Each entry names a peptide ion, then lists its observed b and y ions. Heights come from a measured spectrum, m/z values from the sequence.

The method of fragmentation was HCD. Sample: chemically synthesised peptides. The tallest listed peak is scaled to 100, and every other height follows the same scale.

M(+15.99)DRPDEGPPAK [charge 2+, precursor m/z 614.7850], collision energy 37
147.113 25 y1
218.150 4 y2
263.070 2 b2
315.203 21 y3
380.650 5 b6++
405.703 2 y8++
409.161 19 b7++
412.255 24 y4
419.171 6 b3
457.687 17 b8++
469.277 19 y5
483.754 16 y9++
506.214 3 b9++
541.267 3 y10++
598.320 14 y6
631.250 20 b5
713.346 1 y7
760.293 10 b6
810.399 11 y8
817.315 100 b7
914.367 3 b8
1082.457 6 b10

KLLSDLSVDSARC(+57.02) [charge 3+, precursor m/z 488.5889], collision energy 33
179.048 5 y1
242.186 2 b2
247.113 1 y4++
335.150 5 y2
355.270 5 b3
379.226 2 b7++
406.187 14 y3
442.302 3 b4
493.219 50 y4
557.329 27 b5
608.246 100 y5
670.413 15 b6
707.314 18 y6
757.445 17 b7
794.346 9 y7
856.514 1 b8

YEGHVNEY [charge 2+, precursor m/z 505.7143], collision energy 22
182.081 70 y1
293.113 47 b2
311.124 9 y2
350.656 4 b6++
415.177 38 b7++
425.167 2 y3
487.194 6 b4
586.262 15 b5
700.305 30 b6
718.315 36 y6
829.348 100 b7
847.358 19 y7

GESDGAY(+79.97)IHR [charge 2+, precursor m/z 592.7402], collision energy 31
175.119 54 y1
187.071 69 b2
274.103 11 b3
312.178 31 y2
398.679 61 y6++
425.262 23 y3
456.192 24 y7++
499.708 85 y8++
668.292 88 y4
739.329 40 y5
796.350 100 y6
911.377 43 y7
998.409 74 y8

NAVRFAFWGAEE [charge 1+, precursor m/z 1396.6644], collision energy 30
186.087 19 b2
285.156 15 b3
441.257 55 b4
591.241 25 y5
659.362 23 b6
806.431 26 b7
1112.516 18 y9
1249.611 100 b11

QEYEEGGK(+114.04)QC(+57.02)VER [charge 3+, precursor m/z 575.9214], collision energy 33
175.119 28 y1
258.108 11 b2
282.134 2 y4++
304.162 36 y2
346.163 3 y5++
403.230 33 y3
421.172 3 b3
467.232 23 y6++
495.743 16 y7++
524.254 24 y8++
563.261 95 y4
588.775 13 y9++
653.296 7 y10++
691.319 100 y5
734.828 11 y11++
799.349 2 y12++
933.457 7 y6
990.479 8 y7
1047.500 20 y8
1176.543 7 y9